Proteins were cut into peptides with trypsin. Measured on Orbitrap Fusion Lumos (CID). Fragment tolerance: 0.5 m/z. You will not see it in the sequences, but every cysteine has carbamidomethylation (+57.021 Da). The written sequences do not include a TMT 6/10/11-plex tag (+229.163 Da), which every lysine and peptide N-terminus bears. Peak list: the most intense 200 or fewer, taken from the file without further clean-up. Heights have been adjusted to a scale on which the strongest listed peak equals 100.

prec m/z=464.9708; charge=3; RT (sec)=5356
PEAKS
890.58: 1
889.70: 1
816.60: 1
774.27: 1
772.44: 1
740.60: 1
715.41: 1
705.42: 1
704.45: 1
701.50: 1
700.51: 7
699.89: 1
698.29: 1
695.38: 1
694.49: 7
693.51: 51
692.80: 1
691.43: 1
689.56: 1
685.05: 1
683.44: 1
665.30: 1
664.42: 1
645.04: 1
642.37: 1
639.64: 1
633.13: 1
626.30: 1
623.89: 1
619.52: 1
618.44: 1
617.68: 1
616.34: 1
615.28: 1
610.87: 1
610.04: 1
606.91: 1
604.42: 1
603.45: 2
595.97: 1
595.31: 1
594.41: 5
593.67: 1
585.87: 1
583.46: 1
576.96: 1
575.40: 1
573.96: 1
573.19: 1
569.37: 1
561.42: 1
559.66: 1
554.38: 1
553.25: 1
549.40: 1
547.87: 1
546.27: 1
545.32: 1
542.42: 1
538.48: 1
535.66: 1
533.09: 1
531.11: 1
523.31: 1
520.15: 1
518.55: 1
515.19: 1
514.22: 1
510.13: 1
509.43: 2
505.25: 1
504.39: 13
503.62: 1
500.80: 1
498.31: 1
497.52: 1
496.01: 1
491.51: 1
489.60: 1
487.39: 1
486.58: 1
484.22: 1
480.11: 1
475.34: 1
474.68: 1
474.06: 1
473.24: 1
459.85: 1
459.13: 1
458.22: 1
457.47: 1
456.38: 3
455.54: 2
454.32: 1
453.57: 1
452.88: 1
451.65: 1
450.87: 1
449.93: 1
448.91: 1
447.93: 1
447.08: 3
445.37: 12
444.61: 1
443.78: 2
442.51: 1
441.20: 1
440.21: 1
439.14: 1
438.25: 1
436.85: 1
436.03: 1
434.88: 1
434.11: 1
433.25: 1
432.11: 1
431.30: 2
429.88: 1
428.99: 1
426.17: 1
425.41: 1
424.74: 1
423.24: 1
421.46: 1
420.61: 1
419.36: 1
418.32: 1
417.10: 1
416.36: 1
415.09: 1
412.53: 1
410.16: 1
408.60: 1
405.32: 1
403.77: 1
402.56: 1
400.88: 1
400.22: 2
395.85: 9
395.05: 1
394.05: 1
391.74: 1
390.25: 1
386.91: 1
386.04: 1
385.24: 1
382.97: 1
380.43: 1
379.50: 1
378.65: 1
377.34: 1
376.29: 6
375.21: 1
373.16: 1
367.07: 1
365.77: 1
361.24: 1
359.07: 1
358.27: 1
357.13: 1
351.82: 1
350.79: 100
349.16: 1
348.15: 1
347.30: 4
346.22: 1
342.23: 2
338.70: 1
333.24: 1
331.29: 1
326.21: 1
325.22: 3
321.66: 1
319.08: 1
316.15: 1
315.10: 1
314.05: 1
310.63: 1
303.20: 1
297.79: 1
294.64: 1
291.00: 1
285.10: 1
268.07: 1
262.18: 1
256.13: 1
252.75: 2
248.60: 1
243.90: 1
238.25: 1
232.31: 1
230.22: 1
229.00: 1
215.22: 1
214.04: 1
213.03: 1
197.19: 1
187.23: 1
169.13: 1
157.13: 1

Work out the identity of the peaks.
376.29 y1 +K, 504.39 y2 +Q, 700.51 y4 +PV, 350.79 y4++, 594.41 b4, 693.51 b5 +V, 347.30 b5++, 395.85 b6++ +P, 445.37 b7++ +V, 509.43 b8++ +Q, 377.34 y1 13C, 505.25 y2 13C, 595.31 b4 13C, 694.49 b5 13C, 701.50 y4 13C

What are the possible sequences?
PVPAVPVQK
P(correct): 0.99

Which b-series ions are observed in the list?
b4, b5, b6, b7 and b8.